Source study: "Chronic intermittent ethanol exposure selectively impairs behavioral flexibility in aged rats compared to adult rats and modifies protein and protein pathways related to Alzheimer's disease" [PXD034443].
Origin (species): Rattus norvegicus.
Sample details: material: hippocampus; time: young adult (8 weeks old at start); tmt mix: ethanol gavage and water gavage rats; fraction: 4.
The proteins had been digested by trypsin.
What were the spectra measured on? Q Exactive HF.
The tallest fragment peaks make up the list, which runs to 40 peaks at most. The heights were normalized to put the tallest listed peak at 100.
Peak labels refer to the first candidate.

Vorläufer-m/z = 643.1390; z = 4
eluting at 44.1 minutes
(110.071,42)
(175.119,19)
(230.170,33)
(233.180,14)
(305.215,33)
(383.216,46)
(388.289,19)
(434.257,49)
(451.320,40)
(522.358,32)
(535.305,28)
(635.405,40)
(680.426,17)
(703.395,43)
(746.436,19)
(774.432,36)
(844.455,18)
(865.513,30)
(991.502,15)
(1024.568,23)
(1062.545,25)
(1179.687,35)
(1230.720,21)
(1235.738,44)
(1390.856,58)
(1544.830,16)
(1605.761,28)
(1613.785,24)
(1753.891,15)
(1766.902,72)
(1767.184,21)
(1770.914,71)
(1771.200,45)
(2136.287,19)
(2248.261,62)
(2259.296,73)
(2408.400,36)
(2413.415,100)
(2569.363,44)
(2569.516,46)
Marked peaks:
305.215: tag ion
434.257: b1
451.320: y1
635.405: y3
1179.687: b5
1390.856: y7
2136.287: y11
First choice: [TMTpro]-EPSEK[TMTpro]PPEK[TMTpro]PSK[TMTpro] (0.90)
Chemical formula: C91[13C]28H197N19[15N]8O33
Intensity explained: 19%
Bond coverage: 4 of 11
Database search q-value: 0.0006
Precursor neutral mass: 2568.527 Da
Stretches of unproven order: P2-K5, P6-K9, P10-S11